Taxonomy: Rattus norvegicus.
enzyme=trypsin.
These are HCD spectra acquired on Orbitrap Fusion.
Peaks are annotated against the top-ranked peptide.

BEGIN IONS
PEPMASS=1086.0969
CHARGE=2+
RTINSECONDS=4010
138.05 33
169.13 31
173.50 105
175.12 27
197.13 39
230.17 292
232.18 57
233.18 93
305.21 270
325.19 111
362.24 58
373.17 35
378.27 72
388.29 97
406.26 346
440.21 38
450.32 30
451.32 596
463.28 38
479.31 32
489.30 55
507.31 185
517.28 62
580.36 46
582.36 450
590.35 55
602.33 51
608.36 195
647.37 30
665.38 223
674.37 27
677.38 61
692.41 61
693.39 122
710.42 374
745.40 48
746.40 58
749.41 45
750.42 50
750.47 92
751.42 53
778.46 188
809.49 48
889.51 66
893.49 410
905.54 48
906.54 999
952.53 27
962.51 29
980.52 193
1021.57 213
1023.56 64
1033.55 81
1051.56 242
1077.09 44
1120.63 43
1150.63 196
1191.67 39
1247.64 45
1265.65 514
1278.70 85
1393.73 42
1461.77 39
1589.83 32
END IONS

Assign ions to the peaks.
m/z 451.32: y1 +K(+304.21)
m/z 582.36: y2 +M
m/z 710.42: y3 +Q
m/z 809.49: y4 +V
m/z 906.54: y5 +P
m/z 1021.57: y6 +D
m/z 1120.63: y7 +V
m/z 1191.67: y8 +A
m/z 1278.70: y9 +S
m/z 1393.73: y10 +D
m/z 406.26: b1 +(+304.21)-T
m/z 507.31: b2 +T
m/z 608.36: b3 +T
m/z 665.38: b4 +G
m/z 778.46: b5 +L
m/z 893.49: b6 +D
m/z 980.52: b7 +S
m/z 1051.56: b8 +A
m/z 1150.63: b9 +V
m/z 1265.65: b10 +D
m/z 1461.77: b12 +PV
m/z 1589.83: b13 +Q
m/z 692.41: y3-H2O
m/z 693.39: y3-NH3
m/z 889.51: y5-NH3
m/z 745.40: y11-NH3²⁺
m/z 489.30: b2-H2O
m/z 590.35: b3-H2O
m/z 647.37: b4-H2O
m/z 962.51: b7-H2O
m/z 1033.55: b8-H2O
m/z 1247.64: b10-H2O
m/z 378.27: a1
m/z 479.31: a2
m/z 580.36: a3
m/z 750.47: a5
m/z 952.53: a7
m/z 1023.56: a8
m/z 1077.09: prec-H2O²⁺
m/z 169.13: PV-CO internal
m/z 197.13: PV internal
m/z 325.19: PVQ internal
m/z 373.17: GLDS internal
m/z 440.21: DPVQ internal
m/z 305.21: cleaved tag

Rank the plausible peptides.
(+304.21)-TTTGLDSAVDPVQMK(+304.21)
Est. probability: 0.99

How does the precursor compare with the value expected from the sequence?
The calculated m/z equals 1086.0973; accordingly, the error equals -0.4 ppm.